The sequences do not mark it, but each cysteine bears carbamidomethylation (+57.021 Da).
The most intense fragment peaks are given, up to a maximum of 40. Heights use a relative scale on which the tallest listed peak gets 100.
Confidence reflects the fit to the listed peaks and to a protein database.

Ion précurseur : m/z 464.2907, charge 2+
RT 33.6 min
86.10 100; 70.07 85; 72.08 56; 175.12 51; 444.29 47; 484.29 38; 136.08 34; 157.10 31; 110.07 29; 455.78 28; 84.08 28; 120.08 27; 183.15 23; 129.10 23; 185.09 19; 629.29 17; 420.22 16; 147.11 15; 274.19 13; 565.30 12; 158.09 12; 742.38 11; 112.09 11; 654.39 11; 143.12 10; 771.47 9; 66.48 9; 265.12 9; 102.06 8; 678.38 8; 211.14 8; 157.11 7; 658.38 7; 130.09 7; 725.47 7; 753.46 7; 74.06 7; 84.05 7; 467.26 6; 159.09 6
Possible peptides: {"RLVDLGVR": "99%"}
Elemental formula: C40H74N14O11
Error: +0.8 ppm
Intensity explained: 54%
Protein match: Isopentenyl-diphosphate delta-isomerase (fni, Q1D2E7)
Species: Myxococcus xanthus
Order not shown by the fragments: V3-D4, L5-G6
Fragment assignments:
  175.12 y1
  274.19 y2
  444.29 y4
  658.38 y6
  771.47 y7
  484.29 b4
  654.39 b6
  753.46 b7
  157.11 y1-18
  158.09 y1-17
  467.26 b4-17
  725.47 a7
  455.78 precursor-17^2
  129.10 internal GV-28
  157.10 internal GV
  72.08 imm V
  86.10 imm L/I
  112.09 imm R-17

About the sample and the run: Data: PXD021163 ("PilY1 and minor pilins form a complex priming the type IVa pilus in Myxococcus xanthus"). Sample from Myxococcus xanthus DK 1622. Sample details: strain: DK1622 derivative. Digestion: trypsin. Spectra from Q Exactive.